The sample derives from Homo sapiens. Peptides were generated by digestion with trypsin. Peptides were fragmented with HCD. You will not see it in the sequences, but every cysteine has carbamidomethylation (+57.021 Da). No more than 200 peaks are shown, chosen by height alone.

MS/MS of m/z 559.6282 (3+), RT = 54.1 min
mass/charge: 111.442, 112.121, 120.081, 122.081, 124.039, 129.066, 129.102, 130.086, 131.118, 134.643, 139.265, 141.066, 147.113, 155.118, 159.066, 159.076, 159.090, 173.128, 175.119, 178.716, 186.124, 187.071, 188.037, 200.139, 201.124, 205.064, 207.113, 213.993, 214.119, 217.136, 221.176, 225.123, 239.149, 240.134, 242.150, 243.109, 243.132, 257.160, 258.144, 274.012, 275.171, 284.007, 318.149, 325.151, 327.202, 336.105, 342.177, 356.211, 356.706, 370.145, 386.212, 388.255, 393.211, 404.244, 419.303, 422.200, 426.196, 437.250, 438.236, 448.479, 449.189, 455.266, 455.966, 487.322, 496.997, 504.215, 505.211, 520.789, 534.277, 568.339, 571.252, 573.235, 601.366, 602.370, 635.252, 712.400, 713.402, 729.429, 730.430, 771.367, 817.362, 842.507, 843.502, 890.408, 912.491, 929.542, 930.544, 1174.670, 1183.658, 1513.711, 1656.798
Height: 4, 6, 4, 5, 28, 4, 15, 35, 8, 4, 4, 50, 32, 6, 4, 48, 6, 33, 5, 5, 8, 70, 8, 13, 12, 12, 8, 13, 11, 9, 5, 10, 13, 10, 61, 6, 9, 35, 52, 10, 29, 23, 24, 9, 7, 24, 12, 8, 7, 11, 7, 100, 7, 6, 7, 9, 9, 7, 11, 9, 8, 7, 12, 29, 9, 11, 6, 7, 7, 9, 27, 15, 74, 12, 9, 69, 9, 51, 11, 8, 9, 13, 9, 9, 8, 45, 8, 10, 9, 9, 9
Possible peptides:
- GELGM[Oxidation]MLSLQNVIQK (confidence 0.85)
- GELGMM[Oxidation]LSLQNVIQK (confidence 0.10)
Positional isomers that this scan does not fully resolve.
Monoisotopic mass: 1675.8637 Da; Mass error: -0.6 ppm; Intensity explained: 68%; Bonds covered: 11 of 14; Protein's organism: Homo sapiens; Measured neutral mass: 1675.863 Da
Peak assignments (top candidate):
- 388.255: y3
- 601.366: y5
- 187.071: b2
- 712.400: y6-NH3
- 242.150: int LQ
- 258.144: y2-NH3
- 729.429: y6
- 159.076: a2
- 929.542: y8
- 257.160: y2-H2O
- 130.086: y1-NH3
- 173.128: int LS-CO
- 147.113: y1
- 487.322: y4
- 275.171: y2
- 571.252: b6-CH4SO
- 318.149: int LGM[Oxidation]
- 336.105: int GM[Oxidation]M
- 129.102: y1-H2O
- 842.507: y7
- 205.064: int GM[Oxidation]
- 201.124: int LS
- 342.177: int QNV
- 602.370: y5 isotope
- 214.119: int NV
- 730.430: y6 isotope
- 504.215: b5
- 225.123: int EL-H2O
- 817.362: b8-H2O
- 243.132: int EL
- 713.402: y6-NH3 isotope
- 635.252: b6
- 186.124: int NV-CO
- 771.367: b8-CH4SO
- 449.189: int LGM[Oxidation]M
- 930.544: y8 isotope
- 327.202: int NVI
- 356.706: y6-NH3^2
- 243.109: int QN